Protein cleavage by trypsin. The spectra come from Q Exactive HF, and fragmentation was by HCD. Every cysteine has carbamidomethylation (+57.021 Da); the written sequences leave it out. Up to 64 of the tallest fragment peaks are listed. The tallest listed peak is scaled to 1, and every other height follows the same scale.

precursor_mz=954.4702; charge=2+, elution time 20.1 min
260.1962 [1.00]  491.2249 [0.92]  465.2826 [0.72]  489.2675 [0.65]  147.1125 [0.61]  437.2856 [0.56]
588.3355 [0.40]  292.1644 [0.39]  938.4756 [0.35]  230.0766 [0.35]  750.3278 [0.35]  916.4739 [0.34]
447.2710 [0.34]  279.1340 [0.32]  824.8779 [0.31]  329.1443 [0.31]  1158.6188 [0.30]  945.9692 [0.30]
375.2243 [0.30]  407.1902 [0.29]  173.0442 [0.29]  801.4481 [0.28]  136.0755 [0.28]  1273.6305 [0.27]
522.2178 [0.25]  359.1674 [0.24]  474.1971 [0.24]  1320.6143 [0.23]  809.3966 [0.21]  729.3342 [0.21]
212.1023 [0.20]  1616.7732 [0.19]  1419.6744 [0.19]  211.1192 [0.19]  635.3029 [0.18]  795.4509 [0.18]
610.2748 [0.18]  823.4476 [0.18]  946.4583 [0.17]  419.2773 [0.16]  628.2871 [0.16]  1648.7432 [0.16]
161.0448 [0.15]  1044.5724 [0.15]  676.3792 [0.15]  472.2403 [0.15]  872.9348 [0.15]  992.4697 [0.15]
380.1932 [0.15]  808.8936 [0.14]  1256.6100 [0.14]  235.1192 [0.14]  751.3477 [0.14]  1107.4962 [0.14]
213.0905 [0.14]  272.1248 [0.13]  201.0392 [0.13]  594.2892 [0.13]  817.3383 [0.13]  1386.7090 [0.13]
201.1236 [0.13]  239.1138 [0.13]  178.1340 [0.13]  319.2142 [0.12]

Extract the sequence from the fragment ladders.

At charge 2+, a precursor m/z of 954.4702 gives a neutral mass of 1906.926 Da.

Take water plus a proton (19.018) as the start and read the y series from the C-terminus:
y1 147.1125: +128.0947 = K
y2 260.1962: +113.0837 = L/I
y3 375.2243: +115.0281 = D
y4 489.2675: +114.0432 = N
y5 588.3355: +99.0680 = V
y7 801.4481: +213.1126 = a gap that fits G + R, or N + V (order open)
y8 916.4739: +115.0258 = D
y9 1044.5724: +128.0985 = K
y10 1158.6188: +114.0464 = N
y11 1273.6305: +115.0117 = D
y12 1386.7090: +113.0785 = L/I
y14 1616.7732: +230.0642 = maybe D + D
MH+ - last y ion: 291.16 = a gap that fits K + Y (order open)

b series, read from the N-terminus, starting from a proton (1.007):
b2 292.1644: +291.1571 = a gap that fits K + Y (order open)
b3 407.1902: +115.0258 = D
b4 522.2178: +115.0276 = D
b5 635.3029: +113.0851 = L/I
b6 750.3278: +115.0249 = D
b8 992.4697: +242.1419 = a gap that fits E + L/I, or K + N (order open)
b9 1107.4962: +115.0265 = D
b11 1320.6143: +213.1181 = a gap that fits G + R, or N + V (order open)
b12 1419.6744: +99.0601 = V
b14 1648.7432: +229.0688 = a gap that fits D + N (order open)
Gap from the last b ion to MH+ - H2O: 241.18 = a gap that fits K + L/I (order open)

Together the steps give [gap 291.1571]DDLDNKD[gap 213.1181]VNDLK, with each open stretch written as its mass. Each L may be isoleucine.

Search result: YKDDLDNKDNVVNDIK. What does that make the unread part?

291.1571 = YK (calculated 291.158)
213.1181 = NV (calculated 213.111)
Its calculated mass is 1906.927 Da, and the precursor gives 1906.926.

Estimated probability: 99%
Annotation: [(147.1125, "y1"), (260.1962, "y2"), (375.2243, "y3"), (489.2675, "y4"), (588.3355, "y5"), (801.4481, "y7"), (916.4739, "y8"), (1044.5724, "y9"), (1158.6188, "y10"), (1273.6305, "y11"), (1386.7090, "y12"), (1616.7732, "y14"), (808.8936, "y14(2+)"), (872.9348, "y15(2+)"), (292.1644, "b2"), (407.1902, "b3"), (522.2178, "b4"), (635.3029, "b5"), (750.3278, "b6"), (992.4697, "b8"), (1107.4962, "b9"), (1320.6143, "b11"), (1419.6744, "b12"), (1648.7432, "b14"), (824.8779, "b14(2+)"), (472.2403, "y4-NH3"), (1256.6100, "y11-NH3"), (945.9692, "parent-NH3(2+)"), (230.0766, "internal DN"), (329.1443, "internal DNV"), (136.0755, "imm(Y)"), (809.3966, "y14(2+) isotope")]